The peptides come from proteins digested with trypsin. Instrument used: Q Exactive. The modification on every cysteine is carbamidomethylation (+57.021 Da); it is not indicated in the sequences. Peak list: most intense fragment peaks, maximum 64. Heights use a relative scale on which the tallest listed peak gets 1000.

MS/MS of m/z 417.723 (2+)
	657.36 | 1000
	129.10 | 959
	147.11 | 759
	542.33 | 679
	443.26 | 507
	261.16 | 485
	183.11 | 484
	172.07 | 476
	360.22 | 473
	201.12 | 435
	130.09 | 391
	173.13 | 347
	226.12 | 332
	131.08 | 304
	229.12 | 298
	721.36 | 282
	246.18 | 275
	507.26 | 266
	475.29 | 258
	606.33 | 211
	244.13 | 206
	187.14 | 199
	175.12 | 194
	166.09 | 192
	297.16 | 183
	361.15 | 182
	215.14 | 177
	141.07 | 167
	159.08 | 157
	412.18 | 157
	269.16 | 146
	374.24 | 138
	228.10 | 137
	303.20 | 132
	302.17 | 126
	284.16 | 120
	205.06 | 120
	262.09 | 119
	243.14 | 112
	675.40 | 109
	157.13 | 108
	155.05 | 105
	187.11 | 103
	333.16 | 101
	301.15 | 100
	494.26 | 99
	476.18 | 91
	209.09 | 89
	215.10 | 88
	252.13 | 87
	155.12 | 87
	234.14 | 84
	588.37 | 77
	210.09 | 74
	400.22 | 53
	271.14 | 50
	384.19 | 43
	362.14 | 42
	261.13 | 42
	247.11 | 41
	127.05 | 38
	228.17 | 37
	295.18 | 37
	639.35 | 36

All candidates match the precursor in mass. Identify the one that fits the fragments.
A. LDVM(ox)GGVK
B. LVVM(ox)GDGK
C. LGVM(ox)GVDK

A - LDVM(ox)GGVK. b and y ions matched in the spectrum: 8 for A, 2 for B and 2 for C.

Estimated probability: 99%
Peak annotations: 657.36 -> y7-CH4SO; 129.10 -> y1-H2O; 147.11 -> y1; 542.33 -> y6-CH4SO; 443.26 -> y5-CH4SO; 360.22 -> y4; 201.12 -> a2; 130.09 -> y1-NH3; 229.12 -> b2; 721.36 -> y7; 246.18 -> y2; 507.26 -> y5; 606.33 -> y6; 361.15 -> int VM(ox)GG; 303.20 -> y3; 262.09 -> int M(ox)GG; 362.14 -> int DVM(ox); 228.17 -> y2-H2O